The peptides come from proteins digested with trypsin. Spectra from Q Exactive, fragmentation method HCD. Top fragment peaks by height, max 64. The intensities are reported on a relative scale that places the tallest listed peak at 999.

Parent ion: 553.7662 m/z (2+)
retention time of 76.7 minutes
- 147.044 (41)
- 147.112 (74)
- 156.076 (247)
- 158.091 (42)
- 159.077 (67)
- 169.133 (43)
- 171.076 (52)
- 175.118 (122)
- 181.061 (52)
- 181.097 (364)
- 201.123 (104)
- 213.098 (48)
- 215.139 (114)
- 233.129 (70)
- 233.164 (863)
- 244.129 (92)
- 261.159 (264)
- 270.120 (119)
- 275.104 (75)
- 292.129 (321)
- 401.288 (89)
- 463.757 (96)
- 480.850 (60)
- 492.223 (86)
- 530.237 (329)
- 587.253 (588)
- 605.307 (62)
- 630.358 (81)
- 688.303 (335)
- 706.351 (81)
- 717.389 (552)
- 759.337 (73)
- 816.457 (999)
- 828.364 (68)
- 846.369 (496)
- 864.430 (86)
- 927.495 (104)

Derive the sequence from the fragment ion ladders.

The precursor m/z of 553.7662 at charge 2+ translates to a neutral mass of 1105.518 Da.

y ladder from the C-terminus, baseline water + proton = 19.018:
y1 156.076: +137.058 = H
y2 213.098: +57.022 = G
y3 270.120: +57.022 = G
y5 530.237: +260.117 = a gap, perhaps L/I + M(+15.99), or P + Y
y6 587.253: +57.016 = G
y7 688.303: +101.050 = T
y8 759.337: +71.034 = A
y9 846.369: +87.032 = S
Gap from the last y ion to MH+: 260.16 = a gap, perhaps F + L/I

Combined: <260.16>SATG<260.117>GGH. These steps give only the mass of each gap.

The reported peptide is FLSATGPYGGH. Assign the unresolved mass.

260.16 Da is FL, whose residues add up to 260.152.
260.117 Da is PY, whose residues add up to 260.116.
The peptide's calculated mass is 1105.519 Da.

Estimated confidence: high
Fragment matches:
156.076 → y_1
159.077 → internal-SA
201.123 → internal-LS
213.098 → y_2
233.164 → a_2
261.159 → b_2
270.120 → y_3
530.237 → y_5
587.253 → y_6
688.303 → y_7
759.337 → y_8
828.364 → y_9-H2O
846.369 → y_9